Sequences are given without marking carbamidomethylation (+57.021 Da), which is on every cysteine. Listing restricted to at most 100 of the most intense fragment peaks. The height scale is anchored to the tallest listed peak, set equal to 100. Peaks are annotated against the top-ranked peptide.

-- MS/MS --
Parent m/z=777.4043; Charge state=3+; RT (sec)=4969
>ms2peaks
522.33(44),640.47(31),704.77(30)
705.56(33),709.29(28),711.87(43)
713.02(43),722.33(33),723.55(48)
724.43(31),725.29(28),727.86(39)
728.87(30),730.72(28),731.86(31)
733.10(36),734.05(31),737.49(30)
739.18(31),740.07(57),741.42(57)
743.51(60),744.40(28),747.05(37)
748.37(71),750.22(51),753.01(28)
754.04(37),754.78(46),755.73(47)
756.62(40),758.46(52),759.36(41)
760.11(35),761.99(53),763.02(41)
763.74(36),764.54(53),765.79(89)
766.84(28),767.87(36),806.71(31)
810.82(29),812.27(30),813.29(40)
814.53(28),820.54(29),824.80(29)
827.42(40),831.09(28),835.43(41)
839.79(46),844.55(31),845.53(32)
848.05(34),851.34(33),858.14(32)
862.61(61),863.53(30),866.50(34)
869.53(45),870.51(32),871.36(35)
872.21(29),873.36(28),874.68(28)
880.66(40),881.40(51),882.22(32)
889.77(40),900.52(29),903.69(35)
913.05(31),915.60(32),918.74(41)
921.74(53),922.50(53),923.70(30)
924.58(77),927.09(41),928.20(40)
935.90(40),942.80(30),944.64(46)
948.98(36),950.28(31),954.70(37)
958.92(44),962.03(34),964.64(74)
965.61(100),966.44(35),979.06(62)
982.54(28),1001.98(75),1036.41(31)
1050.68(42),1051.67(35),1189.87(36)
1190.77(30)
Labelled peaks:
y4	522.33
y6	722.33
y7	869.53
y8	982.54
y11 2+	640.47
y14 2+	827.42
y7 13C	870.51
Leading candidate: LSQNSFTCIPEAIFSLPHLR (0.90)
Mods: only the fixed ones
Elemental formula: C105H164N28O30S
Precursor mass error: +0.9 ppm
Protein: Leucine-rich repeat serine/threonine-protein kinase 2 (Lrrk2, Q5S006)
Protein positions: 1180-1199
Observed mass: 2329.191 Da

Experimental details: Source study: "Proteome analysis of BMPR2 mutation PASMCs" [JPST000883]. This one is from Mus musculus. Recorded for this sample: material: pulmonary artery smooth muscle cells; treatment: hypoxia. Protein cleavage by trypsin. For these measurements the instrument was Orbitrap Fusion ETD. Fragment m/z values are accurate only to about 0.5.